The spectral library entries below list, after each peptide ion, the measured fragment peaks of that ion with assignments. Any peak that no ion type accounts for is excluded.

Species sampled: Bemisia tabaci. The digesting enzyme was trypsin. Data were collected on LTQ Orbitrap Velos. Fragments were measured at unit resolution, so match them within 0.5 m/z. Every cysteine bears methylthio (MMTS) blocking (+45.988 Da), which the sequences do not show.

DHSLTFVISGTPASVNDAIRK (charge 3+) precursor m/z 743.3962
(253.17 8) b2
(535.94 26) y10++
(614.76 8) y12++
(658.57 11) y13++
(701.51 6) b6
(705.16 22) y20+++
(715.03 22) y14++
(716.38 7) y6
(764.61 15) y15++
(782.39 6) b7-H2O
(800.37 10) b7
(815.60 5) y7
(838.09 23) y16++
(888.41 29) y17++
(902.53 5) y8
(913.39 8) b8
(945.15 61) y18++
(979.62 20) y19-H2O++
(988.67 100) y19++
(1070.43 22) y10
(1071.44 10) y10 M+1
(1158.53 7) b11
Match confidence: 99%

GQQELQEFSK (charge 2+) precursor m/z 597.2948
(186.01 8) b2
(234.23 8) y2
(381.40 20) y3
(426.33 6) b4-NH3
(443.33 14) b4
(492.25 4) y4-H2O
(504.84 51) y8++
(510.29 41) y4
(511.24 8) y4 M+1
(538.27 5) b5-H2O
(539.24 10) b5-NH3
(556.24 27) b5
(557.20 5) b5 M+1
(588.62 100) precursor-H2O++
(589.24 31) precursor-NH3++
(621.28 6) y5-NH3
(638.30 45) y5
(639.28 10) y5 M+1
(667.36 4) b6-NH3
(684.27 17) b6
(685.34 4) b6 M+1
(751.38 37) y6
(752.40 12) y6 M+1
(795.33 3) b7-H2O
(796.34 6) b7-NH3
(813.41 15) b7
(814.33 5) b7 M+1
(880.38 47) y7
(881.36 16) y7 M+1
(932.46 3) a8
(943.33 4) b8-NH3
(960.27 17) b8
(961.31 7) b8 M+1
(991.34 10) y8-NH3
(992.38 5) y8-NH3 M+1
(1008.35 63) y8
(1009.34 25) y8 M+1
(1047.31 10) b9
(1048.32 4) b9 M+1
Match confidence: 99%

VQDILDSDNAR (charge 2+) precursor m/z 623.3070
(211.21 5) b2-NH3
(228.14 15) b2
(343.32 34) b3
(456.33 29) b4
(457.38 5) b4 M+1
(475.28 11) y4
(541.30 10) a5
(551.28 4) b5-H2O
(562.27 31) y5
(563.27 6) y5 M+1
(569.29 28) b5
(570.36 5) b5 M+1
(573.87 18) y10++
(614.47 47) precursor-H2O++
(677.24 81) y6
(678.25 16) y6 M+1
(684.30 13) b6
(771.37 5) b7
(790.29 100) y7
(791.29 28) y7 M+1
(903.29 23) y8
(904.37 9) y8 M+1
(1018.28 98) y9
(1019.31 34) y9 M+1
Match confidence: 99%

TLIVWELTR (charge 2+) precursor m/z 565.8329
(175.16 3) y1
(187.19 23) a2
(215.10 34) b2
(276.23 16) y2
(328.40 36) b3
(427.44 35) b4
(428.49 4) b4 M+1
(458.98 21) y7++
(500.37 2) y4-H2O
(518.25 29) y4
(519.30 5) y4 M+1
(556.84 19) precursor-H2O++
(585.35 3) a5
(595.35 8) b5-H2O
(596.46 2) b5-H2O M+1
(613.34 10) b5
(614.39 2) b5 M+1
(704.38 100) y5
(705.36 24) y5 M+1
(724.29 3) b6-H2O
(742.39 8) b6
(743.39 3) b6 M+1
(803.39 99) y6
(804.41 27) y6 M+1
(837.39 6) b7-H2O
(838.42 2) b7-H2O M+1
(855.50 17) b7
(856.42 4) b7 M+1
(916.48 100) y7
(917.43 34) y7 M+1
(956.48 7) b8
(957.41 4) b8 M+1
Match confidence: 99%